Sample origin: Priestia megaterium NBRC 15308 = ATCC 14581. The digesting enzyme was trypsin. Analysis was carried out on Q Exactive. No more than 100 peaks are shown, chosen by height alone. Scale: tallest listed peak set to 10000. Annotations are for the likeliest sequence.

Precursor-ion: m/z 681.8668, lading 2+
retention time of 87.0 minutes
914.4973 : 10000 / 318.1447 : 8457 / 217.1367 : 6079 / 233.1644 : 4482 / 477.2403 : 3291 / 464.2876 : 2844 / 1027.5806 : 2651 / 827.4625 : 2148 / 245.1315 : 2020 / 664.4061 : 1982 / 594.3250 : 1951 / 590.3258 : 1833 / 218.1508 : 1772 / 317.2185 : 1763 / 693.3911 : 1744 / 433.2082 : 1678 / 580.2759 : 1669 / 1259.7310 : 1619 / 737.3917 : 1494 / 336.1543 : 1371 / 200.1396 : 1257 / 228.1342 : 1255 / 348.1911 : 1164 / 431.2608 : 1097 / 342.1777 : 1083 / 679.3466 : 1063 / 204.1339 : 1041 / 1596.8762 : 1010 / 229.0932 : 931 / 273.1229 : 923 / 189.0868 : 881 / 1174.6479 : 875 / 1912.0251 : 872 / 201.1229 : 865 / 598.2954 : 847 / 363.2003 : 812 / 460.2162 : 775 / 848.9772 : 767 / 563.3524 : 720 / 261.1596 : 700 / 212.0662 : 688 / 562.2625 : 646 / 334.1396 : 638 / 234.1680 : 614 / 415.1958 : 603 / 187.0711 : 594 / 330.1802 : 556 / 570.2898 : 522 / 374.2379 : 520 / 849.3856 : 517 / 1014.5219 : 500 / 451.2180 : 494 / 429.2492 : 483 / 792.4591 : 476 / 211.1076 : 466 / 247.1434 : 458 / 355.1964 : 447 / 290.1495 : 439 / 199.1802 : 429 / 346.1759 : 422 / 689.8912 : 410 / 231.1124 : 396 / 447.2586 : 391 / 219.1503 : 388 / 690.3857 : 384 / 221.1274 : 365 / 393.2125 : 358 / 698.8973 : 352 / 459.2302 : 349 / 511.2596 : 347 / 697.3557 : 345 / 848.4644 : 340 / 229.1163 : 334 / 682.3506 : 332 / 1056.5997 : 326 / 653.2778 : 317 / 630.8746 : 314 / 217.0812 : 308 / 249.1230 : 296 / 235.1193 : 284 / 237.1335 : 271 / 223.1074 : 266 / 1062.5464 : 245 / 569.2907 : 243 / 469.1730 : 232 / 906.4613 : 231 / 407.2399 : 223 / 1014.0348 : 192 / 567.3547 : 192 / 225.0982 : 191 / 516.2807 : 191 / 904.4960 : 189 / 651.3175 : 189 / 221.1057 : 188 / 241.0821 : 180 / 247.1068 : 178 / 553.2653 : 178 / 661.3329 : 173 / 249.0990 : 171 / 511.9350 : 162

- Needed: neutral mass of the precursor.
  A neutral mass of 1361.719 Da follows from (m/z − 1.00728) × 2.

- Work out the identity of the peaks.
  218.1508 (y2 +AK), 317.2185 (y3 +V), 464.2876 (y4 +F), 563.3524 (y5 +V), 664.4061 (y6 +T), 827.4625 (y7 +Y), 914.4973 (y8 +S), 1027.5806 (y9 +I), 1174.6479 (y10 +F), 189.0868 (b2 +ST), 336.1543 (b3 +F), 200.1396 (y2-H2O), 201.1229 (y2-NH3), 447.2586 (y4-NH3), 318.1447 (b3-H2O), 330.1802 (int. FIS-H2O), 348.1911 (int. FIS), 451.2180 (int. SYTV)

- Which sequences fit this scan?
  - STFISYTVFVAK, probability 0.99
Likely also present: IGEEAGIVHGVIHSVAFAHSEDLNGEFINTSR (5+, m/z 681.94): 363.2003 (y3), 477.2403 (y4), 590.3258 (y5), 737.3917 (y6), 906.4613 (b9)